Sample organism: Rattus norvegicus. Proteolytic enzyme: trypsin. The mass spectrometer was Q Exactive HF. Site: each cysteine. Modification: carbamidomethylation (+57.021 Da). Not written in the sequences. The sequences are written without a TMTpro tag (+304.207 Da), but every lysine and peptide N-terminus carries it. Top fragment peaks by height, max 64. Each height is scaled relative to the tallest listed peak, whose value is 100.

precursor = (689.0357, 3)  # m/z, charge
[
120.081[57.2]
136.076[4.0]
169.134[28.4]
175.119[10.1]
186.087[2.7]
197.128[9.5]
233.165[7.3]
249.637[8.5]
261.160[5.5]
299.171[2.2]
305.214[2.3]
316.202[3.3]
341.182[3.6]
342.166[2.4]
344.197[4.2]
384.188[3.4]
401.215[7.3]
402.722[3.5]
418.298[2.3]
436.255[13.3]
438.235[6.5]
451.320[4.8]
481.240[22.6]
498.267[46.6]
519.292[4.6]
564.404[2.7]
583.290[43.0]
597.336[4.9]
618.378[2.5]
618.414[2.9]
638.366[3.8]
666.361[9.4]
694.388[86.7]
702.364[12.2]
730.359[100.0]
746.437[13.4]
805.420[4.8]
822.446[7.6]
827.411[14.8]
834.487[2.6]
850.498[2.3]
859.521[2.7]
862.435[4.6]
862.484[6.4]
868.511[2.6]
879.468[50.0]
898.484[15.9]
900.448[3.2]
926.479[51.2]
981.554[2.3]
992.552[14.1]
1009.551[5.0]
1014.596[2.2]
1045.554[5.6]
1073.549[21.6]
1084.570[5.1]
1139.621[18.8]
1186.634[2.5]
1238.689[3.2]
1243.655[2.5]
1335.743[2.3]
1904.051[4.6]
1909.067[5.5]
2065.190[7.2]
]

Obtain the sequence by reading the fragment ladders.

Precursor m/z 689.0357, charge 3+, neutral mass 2064.085 Da.

Reading from the C-terminal end, the y series starts at water plus a proton (19.018):
y1 175.119: +156.101 = R
y3 401.215: +226.096 = maybe E + P; order not shown
y4 498.267: +97.052 = P
y5 597.336: +99.069 = V
y6 694.388: +97.052 = P
y7 822.446: +128.058 = Q
y8 879.468: +57.022 = G
y9 992.552: +113.084 = L/I
y10 1139.621: +147.069 = F
y11 1238.689: +99.068 = V
y12 1335.743: +97.054 = P
MH+ minus the last y ion: 729.35 = residues left unassigned

Beginning at a proton (1.007), read the b ions from the N-terminus:
b1 436.255: +435.248 = M with the terminal +304.21
b2 583.290: +147.035 = M(+15.99)
b3 730.359: +147.069 = F
b4 827.411: +97.052 = P
b5 926.479: +99.068 = V
b6 1073.549: +147.070 = F
b7 1186.634: +113.085 = L/I
b8 1243.655: +57.021 = G

Together the steps give MM[+15.9949]FPVFLGQPVP<gap 226.096>R, with each open stretch written as its mass. Mass does not tell L from I, so L stands for either.

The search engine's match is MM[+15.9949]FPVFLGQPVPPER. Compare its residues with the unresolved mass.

226.096: PE, 226.095 by calculation
Calculated mass 2064.086 Da; observed 2064.085 Da.

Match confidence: confident, 98%
Ions assigned:
| m/z | ion |
|---|---|
| 120.081 | imm(F) |
| 169.134 | int. PV-CO |
| 175.119 | y1 |
| 186.087 | int. GQ |
| 197.128 | int. PV |
| 233.165 | int. FL-CO |
| 249.637 | y4++ |
| 261.160 | int. FL |
| 299.171 | y5++ |
| 305.214 | whole tag |
| 344.197 | int. FPV |
| 384.188 | y3-NH3 |
| 401.215 | y3 |
| 402.722 | y7-H2O++ |
| 436.255 | b1 |
| 481.240 | y4-NH3 |
| 498.267 | y4 |
| 519.292 | b2-CH4SO |
| 583.290 | b2 |
| 597.336 | y5 |
| 666.361 | b3-CH4SO |
| 694.388 | y6 |
| 702.364 | a3 |
| 730.359 | b3 |
| 805.420 | y7-NH3 |
| 822.446 | y7 |
| 827.411 | b4 |
| 862.435 | y8-NH3 |
| 862.484 | b5-CH4SO |
| 879.468 | y8 |
| 898.484 | a5 |
| 926.479 | b5 |
| 992.552 | y9 |
| 1009.551 | b6-CH4SO |
| 1045.554 | a6 |
| 1073.549 | b6 |
| 1139.621 | y10 |
| 1186.634 | b7 |
| 1238.689 | y11 |
| 1243.655 | b8 |
| 1335.743 | y12 |